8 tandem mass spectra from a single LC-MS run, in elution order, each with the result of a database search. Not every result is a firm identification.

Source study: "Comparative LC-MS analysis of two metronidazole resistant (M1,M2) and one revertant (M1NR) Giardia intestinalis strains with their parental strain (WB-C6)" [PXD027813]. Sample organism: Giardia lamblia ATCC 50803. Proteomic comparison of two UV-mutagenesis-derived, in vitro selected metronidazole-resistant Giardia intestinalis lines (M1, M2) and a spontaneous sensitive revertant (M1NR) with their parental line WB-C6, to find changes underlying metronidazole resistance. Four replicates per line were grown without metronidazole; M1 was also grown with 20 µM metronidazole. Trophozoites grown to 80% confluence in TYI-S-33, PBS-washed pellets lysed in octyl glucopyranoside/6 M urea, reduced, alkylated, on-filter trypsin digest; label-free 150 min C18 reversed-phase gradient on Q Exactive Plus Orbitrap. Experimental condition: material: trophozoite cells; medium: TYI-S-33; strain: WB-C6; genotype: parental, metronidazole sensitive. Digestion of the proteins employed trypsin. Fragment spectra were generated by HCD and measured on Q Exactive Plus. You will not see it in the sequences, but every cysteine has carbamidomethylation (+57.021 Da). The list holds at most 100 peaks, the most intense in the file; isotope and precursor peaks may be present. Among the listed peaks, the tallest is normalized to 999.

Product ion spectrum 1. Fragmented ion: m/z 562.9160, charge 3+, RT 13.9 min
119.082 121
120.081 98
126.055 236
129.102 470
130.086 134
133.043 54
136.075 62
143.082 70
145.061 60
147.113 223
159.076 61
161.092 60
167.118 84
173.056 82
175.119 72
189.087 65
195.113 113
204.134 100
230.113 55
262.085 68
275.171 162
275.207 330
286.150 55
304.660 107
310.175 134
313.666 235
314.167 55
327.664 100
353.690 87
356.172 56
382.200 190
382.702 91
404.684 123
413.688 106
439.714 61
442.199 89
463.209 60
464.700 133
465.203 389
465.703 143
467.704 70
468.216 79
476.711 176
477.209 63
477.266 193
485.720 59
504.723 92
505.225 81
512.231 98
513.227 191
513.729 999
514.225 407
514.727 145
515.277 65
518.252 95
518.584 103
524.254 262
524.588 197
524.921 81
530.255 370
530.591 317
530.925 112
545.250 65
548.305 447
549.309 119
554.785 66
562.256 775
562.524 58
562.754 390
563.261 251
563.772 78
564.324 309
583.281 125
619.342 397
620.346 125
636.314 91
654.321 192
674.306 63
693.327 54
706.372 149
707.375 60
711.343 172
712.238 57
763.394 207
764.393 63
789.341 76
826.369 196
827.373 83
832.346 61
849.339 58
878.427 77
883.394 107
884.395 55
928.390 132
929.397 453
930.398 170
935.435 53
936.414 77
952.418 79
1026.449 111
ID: ERLDS[Phospho]AGDGSAASDKK, probability 85%; else something unlisted, probability 15%
Explained peaks:
129.102	y1-H2O
130.086	y1-NH3
147.113	y1
230.113	int. SAA
275.207	y2
286.150	b2
310.175	y6^2
327.664	b6-H3PO4^2
353.690	y7^2
356.172	b7-H3PO4^2
382.200	y8^2
382.702	y8^2 13C
413.688	b8-H3PO4^2
439.714	y9^2
442.199	b9-H3PO4^2
468.216	y10^2
477.266	y4
485.720	b10-H3PO4^2
530.255	parent-H3PO4^3
530.591	parent-H3PO4^3 13C
530.925	parent-H3PO4^3 13C2
548.305	y5
549.309	y5 13C
583.281	b5-H3PO4
619.342	y6
620.346	y6 13C
654.321	b6-H3PO4
706.372	y7
707.375	y7 13C
711.343	b7-H3PO4
763.394	y8
764.393	y8 13C
826.369	b8-H3PO4
827.373	b8-H3PO4 13C
878.427	y9
883.394	b9-H3PO4
884.395	b9-H3PO4 13C
935.435	y10

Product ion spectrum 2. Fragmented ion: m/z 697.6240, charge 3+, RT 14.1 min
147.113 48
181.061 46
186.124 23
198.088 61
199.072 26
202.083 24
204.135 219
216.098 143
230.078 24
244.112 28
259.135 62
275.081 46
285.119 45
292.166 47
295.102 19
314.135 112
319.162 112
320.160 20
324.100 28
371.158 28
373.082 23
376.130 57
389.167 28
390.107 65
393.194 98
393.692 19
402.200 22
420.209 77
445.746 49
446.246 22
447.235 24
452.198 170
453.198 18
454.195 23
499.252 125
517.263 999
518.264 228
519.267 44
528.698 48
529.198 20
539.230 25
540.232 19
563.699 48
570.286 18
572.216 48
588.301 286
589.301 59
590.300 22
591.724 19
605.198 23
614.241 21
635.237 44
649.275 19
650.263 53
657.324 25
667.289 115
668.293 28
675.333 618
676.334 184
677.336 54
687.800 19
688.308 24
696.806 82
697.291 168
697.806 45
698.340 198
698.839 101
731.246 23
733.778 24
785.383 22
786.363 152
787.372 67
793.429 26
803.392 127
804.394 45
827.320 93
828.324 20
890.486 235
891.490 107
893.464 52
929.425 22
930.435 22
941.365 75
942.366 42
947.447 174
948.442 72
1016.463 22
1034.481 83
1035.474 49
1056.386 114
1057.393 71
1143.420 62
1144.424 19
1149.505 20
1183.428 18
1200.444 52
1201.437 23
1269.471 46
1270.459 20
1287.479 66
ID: KYCSQCNDSGSQSAPTDGK with an M+1 precursor, probability 99%
Explained peaks:
147.113	y1
186.124	y2-H2O
198.088	int. SQ-H2O
202.083	int. ND-CO
204.135	y2
216.098	int. SQ
230.078	int. ND
259.135	y5^2
275.081	int. CN
292.166	b2
314.135	int. PTD
319.162	y3
324.100	int. YC
371.158	int. PTDG
376.130	int. CSQ
390.107	int. CND
393.194	y8-H2O^2
402.200	y8^2
420.209	y4
452.198	b3
453.198	b3 13C
499.252	y5-H2O
517.263	y5
518.264	y5 13C
519.267	y5 13C2
528.698	b8^2
529.198	b8^2 13C
539.230	b4
540.232	b4 13C
563.699	b9-NH3^2
570.286	y6-H2O
572.216	b9^2
588.301	y6
589.301	y6 13C
590.300	y6 13C2
591.724	b10-H2O^2
635.237	b11-H2O^2
649.275	b5-H2O
650.263	b5-NH3
657.324	y7-H2O
667.289	b5
668.293	b5 13C
675.333	y7
676.334	y7 13C
677.336	y7 13C2
697.291	parent^3
785.383	y8-H2O
786.363	y8-NH3
787.372	y8-NH3 13C
803.392	y8
804.394	y8 13C
827.320	b6
828.324	b6 13C
941.365	b7
942.366	b7 13C
947.447	y10
948.442	y10 13C
1016.463	y11-H2O
1034.481	y11
1056.386	b8
1057.393	b8 13C
1143.420	b9
1144.424	b9 13C
1149.505	y12
1183.428	b10-NH3
1200.444	b10
1201.437	b10 13C
1269.471	b11-H2O
1270.459	b11-NH3
1287.479	b11

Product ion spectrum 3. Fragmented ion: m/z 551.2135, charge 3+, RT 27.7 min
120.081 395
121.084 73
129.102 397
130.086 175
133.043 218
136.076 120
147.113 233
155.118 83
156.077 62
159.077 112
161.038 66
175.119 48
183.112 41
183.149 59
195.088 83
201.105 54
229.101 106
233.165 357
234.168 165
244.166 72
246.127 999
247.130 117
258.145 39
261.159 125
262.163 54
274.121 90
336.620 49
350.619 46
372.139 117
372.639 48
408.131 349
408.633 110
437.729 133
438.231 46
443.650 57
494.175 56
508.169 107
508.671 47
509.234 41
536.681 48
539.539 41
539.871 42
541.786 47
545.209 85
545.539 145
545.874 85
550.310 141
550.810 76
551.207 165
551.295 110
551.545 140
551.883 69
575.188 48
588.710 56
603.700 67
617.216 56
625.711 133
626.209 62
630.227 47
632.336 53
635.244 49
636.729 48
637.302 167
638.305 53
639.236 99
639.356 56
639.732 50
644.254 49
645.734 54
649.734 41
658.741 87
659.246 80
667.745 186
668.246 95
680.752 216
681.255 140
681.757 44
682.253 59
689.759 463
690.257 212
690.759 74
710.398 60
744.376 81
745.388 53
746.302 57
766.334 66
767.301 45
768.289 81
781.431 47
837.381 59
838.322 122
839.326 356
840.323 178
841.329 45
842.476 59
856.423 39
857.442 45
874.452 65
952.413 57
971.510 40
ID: CITTGEDAEGACTTK with a calcium ion in place of two protons (+37.947 Da) (unlocalised), probability 90%
Explained peaks:
129.102	y1-H2O
130.086	y1-NH3
133.043	a1
147.113	y1
246.127	a2
247.130	a2 13C
274.121	b2
509.234	y4
545.209	parent-H2O^3
545.539	parent-NH3^3
545.874	parent-NH3^3 13C
588.710	y11^2
630.227	y12-H2O^2
637.302	y6
638.305	y6 13C
639.236	y12^2
639.732	y12^2 13C
680.752	y13-H2O^2
681.255	y13-H2O^2 13C
681.757	y13-H2O^2 13C2
682.253	y13-H2O^2 13C3
689.759	y13^2
690.257	y13^2 13C
690.759	y13^2 13C2
746.302	y14^2
766.334	y7
837.381	y8
952.413	y9

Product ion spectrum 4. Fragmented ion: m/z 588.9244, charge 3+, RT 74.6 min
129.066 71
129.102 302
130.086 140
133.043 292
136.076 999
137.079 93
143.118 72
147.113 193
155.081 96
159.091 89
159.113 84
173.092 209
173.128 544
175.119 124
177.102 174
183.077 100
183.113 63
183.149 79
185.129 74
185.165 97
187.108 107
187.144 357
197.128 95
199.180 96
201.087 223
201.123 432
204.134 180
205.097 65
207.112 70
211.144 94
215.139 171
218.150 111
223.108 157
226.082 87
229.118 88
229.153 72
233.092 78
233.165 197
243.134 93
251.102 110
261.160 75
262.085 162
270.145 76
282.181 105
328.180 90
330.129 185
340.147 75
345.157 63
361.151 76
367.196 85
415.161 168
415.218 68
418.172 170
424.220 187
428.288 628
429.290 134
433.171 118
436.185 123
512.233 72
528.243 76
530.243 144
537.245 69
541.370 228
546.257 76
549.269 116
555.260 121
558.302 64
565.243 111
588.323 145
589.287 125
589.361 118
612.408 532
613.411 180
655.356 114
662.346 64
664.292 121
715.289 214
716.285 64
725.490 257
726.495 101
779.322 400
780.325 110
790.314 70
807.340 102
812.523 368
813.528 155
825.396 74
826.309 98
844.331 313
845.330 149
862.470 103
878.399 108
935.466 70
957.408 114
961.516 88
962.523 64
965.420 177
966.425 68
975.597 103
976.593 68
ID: TCVGFNQLECMGYGK with an M+1 precursor, probability 99%
Explained peaks:
129.102	y1-H2O
130.086	y1-NH3
133.043	imm C(cam)
136.076	imm Y
137.079	imm Y 13C
147.113	y1
187.108	y2-NH3
204.134	y2
262.085	b2
361.151	b3
367.196	y3
418.172	b4
424.220	y4
537.245	a5
555.260	y5
565.243	b5
715.289	y6
790.314	b7-NH3
807.340	b7
826.309	y7-H2O
844.331	y7
845.330	y7 13C
957.408	y8

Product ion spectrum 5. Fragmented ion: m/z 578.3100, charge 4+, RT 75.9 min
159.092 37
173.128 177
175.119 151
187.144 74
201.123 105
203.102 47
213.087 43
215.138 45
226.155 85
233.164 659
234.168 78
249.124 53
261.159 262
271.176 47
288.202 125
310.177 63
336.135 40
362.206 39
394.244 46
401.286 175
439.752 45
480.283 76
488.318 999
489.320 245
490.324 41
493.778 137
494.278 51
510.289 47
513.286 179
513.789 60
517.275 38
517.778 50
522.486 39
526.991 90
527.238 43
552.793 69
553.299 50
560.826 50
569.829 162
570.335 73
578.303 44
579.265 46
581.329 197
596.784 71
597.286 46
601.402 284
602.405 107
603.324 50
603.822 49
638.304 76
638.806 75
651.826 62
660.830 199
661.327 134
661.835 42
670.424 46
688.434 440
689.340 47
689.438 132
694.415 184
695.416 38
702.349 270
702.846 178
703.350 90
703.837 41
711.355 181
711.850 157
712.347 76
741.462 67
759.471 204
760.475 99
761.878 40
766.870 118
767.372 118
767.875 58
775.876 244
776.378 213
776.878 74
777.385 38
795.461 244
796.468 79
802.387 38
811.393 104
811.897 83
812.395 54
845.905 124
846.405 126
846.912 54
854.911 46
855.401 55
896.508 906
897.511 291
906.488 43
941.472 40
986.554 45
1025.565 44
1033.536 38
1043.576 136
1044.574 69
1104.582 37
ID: KPPAPYEHLATDTEASLSLIR with an M+1 precursor, probability 99%
Explained peaks:
173.128	int. SL-CO
175.119	y1
201.123	int. SL
226.155	b2
271.176	y2-NH3
288.202	y2
394.244	b4
401.286	y3
488.318	y4
489.320	y4 13C
490.324	y4 13C2
517.275	b9^2
517.778	b9^2 13C
552.793	b10^2
553.299	b10^2 13C
601.402	y5
602.405	y5 13C
603.324	b11^2
603.822	b11^2 13C
651.826	b12-H2O^2
660.830	b12^2
661.327	b12^2 13C
670.424	y6-H2O
688.434	y6
689.438	y6 13C
702.349	b13-H2O^2
702.846	b13-H2O^2 13C
703.350	b13-H2O^2 13C2
711.355	b13^2
711.850	b13^2 13C
712.347	b13^2 13C2
741.462	y7-H2O
759.471	y7
760.475	y7 13C
766.870	b14-H2O^2
767.372	b14-H2O^2 13C
767.875	b14-H2O^2 13C2
775.876	b14^2
776.378	b14^2 13C
776.878	b14^2 13C2
777.385	b14^2 13C3
802.387	b15-H2O^2
811.393	b15^2
811.897	b15^2 13C
812.395	b15^2 13C2
845.905	b16-H2O^2
846.405	b16-H2O^2 13C
846.912	b16-H2O^2 13C2
854.911	b16^2
1033.536	b9
1104.582	b10

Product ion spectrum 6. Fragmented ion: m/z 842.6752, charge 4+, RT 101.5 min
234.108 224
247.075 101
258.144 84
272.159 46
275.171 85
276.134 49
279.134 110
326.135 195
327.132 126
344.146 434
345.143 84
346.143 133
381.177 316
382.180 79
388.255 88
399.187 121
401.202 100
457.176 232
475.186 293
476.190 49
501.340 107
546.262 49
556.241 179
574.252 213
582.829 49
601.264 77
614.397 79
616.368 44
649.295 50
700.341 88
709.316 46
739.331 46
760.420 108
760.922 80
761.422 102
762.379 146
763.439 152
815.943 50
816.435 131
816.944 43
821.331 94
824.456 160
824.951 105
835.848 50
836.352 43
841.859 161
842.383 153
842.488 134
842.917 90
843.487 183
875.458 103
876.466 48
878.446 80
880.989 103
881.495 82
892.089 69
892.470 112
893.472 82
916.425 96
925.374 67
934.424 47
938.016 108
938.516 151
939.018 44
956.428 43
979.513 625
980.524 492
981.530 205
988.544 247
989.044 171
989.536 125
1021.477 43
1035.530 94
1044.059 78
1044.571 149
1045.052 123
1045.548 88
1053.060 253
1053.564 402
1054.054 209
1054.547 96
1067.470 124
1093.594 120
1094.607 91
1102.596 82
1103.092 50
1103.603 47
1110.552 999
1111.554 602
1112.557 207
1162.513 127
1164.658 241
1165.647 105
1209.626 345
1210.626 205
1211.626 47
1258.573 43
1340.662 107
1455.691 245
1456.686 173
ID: SLAEM[Oxidation]GDTLNNVETNLQNQIAIHNDAIAALR with an M+2 precursor, probability 50%; else SLAEM[Oxidation]GDTLNNVETNLQNQIAIHNDALAALR with an M+2 precursor, probability 50%
Explained peaks for the first candidate:
272.159	b3
327.132	int. ETN-H2O
345.143	int. ETN
401.202	b4
582.829	y11^2
614.397	y6
760.420	y14^2
760.922	y14^2 13C
761.422	y14^2 13C2
815.943	y15-NH3^2
821.331	b8
824.456	y15^2
824.951	y15^2 13C
880.989	y16^2
881.495	y16^2 13C
916.425	b9-H2O
934.424	b9
938.016	y17^2
938.516	y17^2 13C
939.018	y17^2 13C2
979.513	y18-H2O^2
988.544	y18^2
989.044	y18^2 13C
1044.059	y19-H2O^2
1053.060	y19^2
1053.564	y19^2 13C
1093.594	y10
1094.607	y10 13C
1102.596	y20^2
1103.092	y20^2 13C
1103.603	y20^2 13C2
1162.513	b11
1164.658	y11

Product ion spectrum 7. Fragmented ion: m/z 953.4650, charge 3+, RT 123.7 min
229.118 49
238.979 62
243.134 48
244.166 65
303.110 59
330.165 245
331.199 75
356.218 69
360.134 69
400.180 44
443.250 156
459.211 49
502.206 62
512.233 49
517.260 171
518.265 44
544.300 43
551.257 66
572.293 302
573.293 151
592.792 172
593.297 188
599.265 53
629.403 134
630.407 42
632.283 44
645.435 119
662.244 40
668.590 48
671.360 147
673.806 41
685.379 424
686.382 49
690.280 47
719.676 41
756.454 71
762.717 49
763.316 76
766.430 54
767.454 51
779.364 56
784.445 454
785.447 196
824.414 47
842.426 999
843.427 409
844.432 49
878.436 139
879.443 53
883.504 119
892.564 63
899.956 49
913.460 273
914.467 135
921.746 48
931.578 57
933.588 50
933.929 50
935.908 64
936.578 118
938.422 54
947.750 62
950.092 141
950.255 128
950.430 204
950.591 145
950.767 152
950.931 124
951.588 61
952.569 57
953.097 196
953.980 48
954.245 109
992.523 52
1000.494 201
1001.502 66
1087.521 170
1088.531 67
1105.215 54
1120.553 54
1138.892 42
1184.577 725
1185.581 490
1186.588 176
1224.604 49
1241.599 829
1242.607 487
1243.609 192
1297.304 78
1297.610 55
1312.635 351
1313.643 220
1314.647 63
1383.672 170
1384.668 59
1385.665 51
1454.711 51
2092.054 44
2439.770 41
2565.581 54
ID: TDILELVVCAAGCAAAGPSSAPLDADSPK with an M+2 precursor, probability 99%
Explained peaks:
229.118	int. DI
243.134	int. LE
244.166	y2
303.110	int. CAA
330.165	b3
331.199	y3
356.218	int. ILE
360.134	int. CAAG
443.250	b4
512.233	int. PLDAD
517.260	y5
518.265	y5 13C
544.300	a5
572.293	b5
573.293	b5 13C
592.792	y12^2
593.297	y12^2 13C
599.265	int. PLDADS
632.283	y6
685.379	b6
686.382	b6 13C
756.454	a7
766.430	b7-H2O
784.445	b7
785.447	b7 13C
824.414	y8-H2O
842.426	y8
843.427	y8 13C
844.432	y8 13C2
883.504	b8
913.460	y9
914.467	y9 13C
1000.494	y10
1001.502	y10 13C
1087.521	y11
1088.531	y11 13C
1184.577	y12
1185.581	y12 13C
1186.588	y12 13C2
1241.599	y13
1242.607	y13 13C
1243.609	y13 13C2
1312.635	y14
1313.643	y14 13C
1314.647	y14 13C2
1383.672	y15
1384.668	y15 13C
1385.665	y15 13C2
1454.711	y16

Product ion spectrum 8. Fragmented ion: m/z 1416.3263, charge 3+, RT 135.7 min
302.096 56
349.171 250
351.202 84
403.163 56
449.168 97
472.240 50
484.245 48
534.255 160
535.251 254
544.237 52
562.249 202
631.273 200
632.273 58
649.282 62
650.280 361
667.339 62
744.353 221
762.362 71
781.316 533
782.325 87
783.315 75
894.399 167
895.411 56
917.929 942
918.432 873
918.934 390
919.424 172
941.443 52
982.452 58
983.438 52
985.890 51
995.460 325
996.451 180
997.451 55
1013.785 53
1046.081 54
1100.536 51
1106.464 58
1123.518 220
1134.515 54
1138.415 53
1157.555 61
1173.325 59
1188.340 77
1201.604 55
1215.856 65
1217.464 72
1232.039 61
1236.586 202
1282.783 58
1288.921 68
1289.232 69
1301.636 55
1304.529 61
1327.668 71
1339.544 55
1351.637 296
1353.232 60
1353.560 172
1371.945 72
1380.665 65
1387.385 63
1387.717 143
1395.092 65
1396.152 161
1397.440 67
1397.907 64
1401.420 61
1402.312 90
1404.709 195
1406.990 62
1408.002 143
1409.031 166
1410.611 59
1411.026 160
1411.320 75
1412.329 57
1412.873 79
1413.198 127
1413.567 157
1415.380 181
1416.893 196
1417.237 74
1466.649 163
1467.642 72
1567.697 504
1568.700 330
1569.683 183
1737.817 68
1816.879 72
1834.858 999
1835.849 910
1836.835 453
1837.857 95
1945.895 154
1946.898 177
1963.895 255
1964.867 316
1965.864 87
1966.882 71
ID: EGDFISINGTTGEIYN[Deamidated]GAVQTIEPGITDDLQTIMDWSDK with an M+2 precursor, probability 45%; else EGDFISIN[Deamidated]GTTGEIYNGAVQTIEPGITDDLQTIMDWSDK with an M+2 precursor, probability 40%; else something unlisted, probability 15%
Explained peaks for the first candidate:
302.096	b3
349.171	y3
449.168	b4
472.240	int. QTIE
534.255	a5
535.251	y4
544.237	b5-H2O
562.249	b5
631.273	b6-H2O
632.273	b6-H2O 13C
649.282	b6
650.280	y5
744.353	b7-H2O
762.362	b7
781.316	y6
782.325	y6 13C
894.399	y7
917.929	y16^2
918.432	y16^2 13C
918.934	y16^2 13C2
982.452	y17^2
995.460	y8
1106.464	y9-NH3
1123.518	y9
1236.586	y10
1351.637	y11
1466.649	y12
1467.642	y12 13C
1567.697	y13
1568.700	y13 13C
1737.817	y15
1834.858	y16
1835.849	y16 13C
1945.895	y17-H2O
1946.898	y17-H2O 13C
1963.895	y17